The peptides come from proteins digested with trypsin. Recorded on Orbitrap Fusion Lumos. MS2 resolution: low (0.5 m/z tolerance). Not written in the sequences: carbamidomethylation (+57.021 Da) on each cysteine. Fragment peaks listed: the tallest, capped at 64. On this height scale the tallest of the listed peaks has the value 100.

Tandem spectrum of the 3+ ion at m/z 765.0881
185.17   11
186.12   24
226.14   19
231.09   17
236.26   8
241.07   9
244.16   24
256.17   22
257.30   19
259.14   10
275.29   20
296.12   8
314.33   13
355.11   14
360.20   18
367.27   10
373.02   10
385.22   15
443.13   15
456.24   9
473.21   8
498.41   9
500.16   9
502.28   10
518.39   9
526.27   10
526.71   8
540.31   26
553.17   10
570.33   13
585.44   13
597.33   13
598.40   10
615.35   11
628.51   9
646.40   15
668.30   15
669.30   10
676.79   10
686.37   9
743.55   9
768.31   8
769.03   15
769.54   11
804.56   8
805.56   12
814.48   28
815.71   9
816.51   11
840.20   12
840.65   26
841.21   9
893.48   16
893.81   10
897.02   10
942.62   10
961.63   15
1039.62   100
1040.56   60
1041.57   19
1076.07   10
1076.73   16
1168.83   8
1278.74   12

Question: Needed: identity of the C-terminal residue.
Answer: Lysine (K).

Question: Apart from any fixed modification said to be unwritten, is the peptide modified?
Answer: No modifications to list.

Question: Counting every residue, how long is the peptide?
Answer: 25 amino acid residues.

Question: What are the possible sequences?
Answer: AATEELAALAGKKPGAPAAGGADKK (prob. 99%)

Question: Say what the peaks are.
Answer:
226.14  b3-H2O
244.16  b3
275.29  y2
502.28  b5
518.39  y5
597.33  b6-H2O
615.35  b6
646.40  y7
676.79  y15 2+ or b14 2+
686.37  b7
769.03  y17 2+
804.56  y18 2+
814.48  y9
840.20  y19 2+
897.02  y20 2+
942.62  y11
1039.62  y12
1040.56  y12 iso1
1076.07  y23 2+
1278.74  y14-NH3

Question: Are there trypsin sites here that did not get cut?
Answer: 2 missed: after K12 and K24.

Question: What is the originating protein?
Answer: glutamate--tRNA ligase (CHLRE_11g467547v5, A8JF35), residues 162 to 186.

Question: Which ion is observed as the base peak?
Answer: At m/z 1039.62: y12, corresponding to the last 12 residues (PGAPAAGGADKK), charge 1+.